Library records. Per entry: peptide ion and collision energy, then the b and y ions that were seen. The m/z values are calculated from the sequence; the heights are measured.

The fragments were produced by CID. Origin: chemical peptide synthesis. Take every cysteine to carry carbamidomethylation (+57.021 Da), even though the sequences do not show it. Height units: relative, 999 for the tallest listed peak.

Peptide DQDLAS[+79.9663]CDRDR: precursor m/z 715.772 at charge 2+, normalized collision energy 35
244.093	170	b2
290.146	30	y2
359.120	90	b3
444.655	50	y6 2+
446.247	90	y3
472.204	90	b4
536.716	310	y8 2+
543.241	40	b5
561.274	30	y4
571.203	40	b9 2+
594.229	190	y9 2+
628.716	30	b10 2+
658.258	999	y10 2+
888.303	190	y6
959.340	40	y7
985.297	40	b8
1072.424	30	y8
1141.398	30	b9
1187.451	10	y9
1256.425	60	b10

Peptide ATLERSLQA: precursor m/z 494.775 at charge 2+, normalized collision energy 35
173.092	60	b2
218.114	80	y2
331.198	20	y3
386.222	30	b7 2+
408.732	210	y7 2+
415.219	40	b4
418.230	40	y4
450.251	999	b8 2+
459.256	40	y8 2+
571.320	50	b5
574.331	60	y5
658.352	30	b6
703.373	80	y6
771.436	260	b7
816.457	100	y7

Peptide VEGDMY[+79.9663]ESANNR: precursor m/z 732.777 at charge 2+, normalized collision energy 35
229.118	130	b2
286.140	70	b3
289.162	100	y2
401.167	200	b4
403.205	420	y3
474.242	420	y4
532.207	270	b5
561.274	689	y5
590.210	30	y9 2+
618.721	579	y10 2+
683.242	579	y11 2+
690.317	769	y6
775.237	250	b6
904.279	230	b7
933.346	999	y7
991.311	100	b8
1062.349	160	b9
1064.387	619	y8
1176.391	70	b10
1179.414	180	y9
1236.435	889	y10
1290.434	40	b11
1365.478	10	y11

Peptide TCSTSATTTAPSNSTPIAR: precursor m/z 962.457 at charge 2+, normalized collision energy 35
456.293	130	y4
537.197	20	b5
557.341	40	y5
608.234	20	b6
644.373	50	y6
709.282	20	b7
737.878	10	y15 2+
758.416	30	y7
810.330	20	b8
831.918	20	y17 2+
845.448	30	y8
911.378	70	b9
911.934	20	y18 2+
942.500	999	y9
982.415	50	b10
1013.537	330	y10
1114.585	190	y11
1215.633	150	y12
1280.542	20	b13
1316.680	150	y13
1367.574	20	b14
1387.718	40	y14
1468.622	40	b15
1474.750	30	y15
1662.829	10	y17
1749.796	10	b18

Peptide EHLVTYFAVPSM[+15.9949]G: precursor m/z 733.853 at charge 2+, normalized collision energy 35
223.075	10	y2
310.107	20	y3
407.159	679	y4
506.228	70	y5
577.265	20	y6
580.309	10	b5
669.332	10	y12 2+
696.337	30	b12 2+
724.333	60	y7
743.372	20	b6
887.397	10	y8
890.441	40	b7
961.478	80	b8
988.444	10	y9
1060.546	999	b9

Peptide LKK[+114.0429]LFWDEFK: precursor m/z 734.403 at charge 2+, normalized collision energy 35
242.186	140	b2
294.181	370	y2
423.224	230	y3
436.203	30	y6 2+
484.324	509	b3
492.745	70	y7 2+
523.295	20	b7 2+
538.251	380	y4
587.816	500	b8 2+
597.408	400	b4
613.814	310	y8 2+
661.351	230	b9 2+
677.861	979	y9 2+
724.330	929	y5
744.477	310	b5
871.398	839	y6
930.556	290	b6
984.483	989	y7
1045.583	480	b7
1174.625	490	b8
1226.620	999	y8
1321.694	270	b9

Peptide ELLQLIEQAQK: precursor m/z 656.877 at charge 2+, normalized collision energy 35
243.134	120	b2
275.171	70	y2
346.208	170	y3
356.218	110	b3
474.267	370	y4
479.272	100	y8 2+
484.277	120	b4
535.814	280	y9 2+
592.356	40	y10 2+
597.361	310	b5
603.310	999	y5
710.445	350	b6
716.394	699	y6
829.478	529	y7
839.487	180	b7
957.536	290	y8
967.546	100	b8
1038.583	130	b9
1070.620	120	y9
1166.642	220	b10

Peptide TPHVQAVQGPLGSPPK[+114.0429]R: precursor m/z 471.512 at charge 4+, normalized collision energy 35
175.119	20	y1
199.108	20	b2
282.150	20	b5 2+
306.185	280	y4 2+
317.669	100	b6 2+
322.522	80	y8 3+
336.167	10	b3
341.530	90	y9 3+
349.701	60	y5 2+
367.203	629	b7 2+
378.212	160	y6 2+
384.216	130	y10 3+
417.257	150	y2
431.233	210	b8 2+
434.754	40	y7 2+
435.235	30	b4
440.918	30	y12 3+
459.743	310	b9 2+
483.280	240	y8 2+
508.270	50	b10 2+
511.791	569	y9 2+
514.310	130	y3
516.627	20	y14 3+
562.313	50	y15 3+
563.294	50	b5
564.812	60	b11 2+
570.309	20	b16 3+
575.820	999	y10 2+
593.322	100	b12 2+
594.664	40	y16 3+
611.362	220	y4
625.354	80	y11 2+
634.331	320	b6
636.838	70	b13 2+
660.873	30	y12 2+
698.394	30	y5
733.399	100	b7
733.891	30	b15 2+
755.416	60	y6
861.458	20	b8
918.479	10	b9

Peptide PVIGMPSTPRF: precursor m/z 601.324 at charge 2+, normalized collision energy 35
197.128	80	b2
310.213	60	b3
352.690	30	y6 2+
367.234	90	b4
418.210	20	y7 2+
419.240	60	y3
498.274	310	b5
503.263	40	y9 2+
518.784	20	b10 2+
520.288	20	y4
552.797	20	y10 2+
607.320	10	y5
682.359	20	b7
704.373	999	y6
783.407	30	b8
835.413	90	y7
892.435	320	y8
1005.519	330	y9
1104.587	10	y10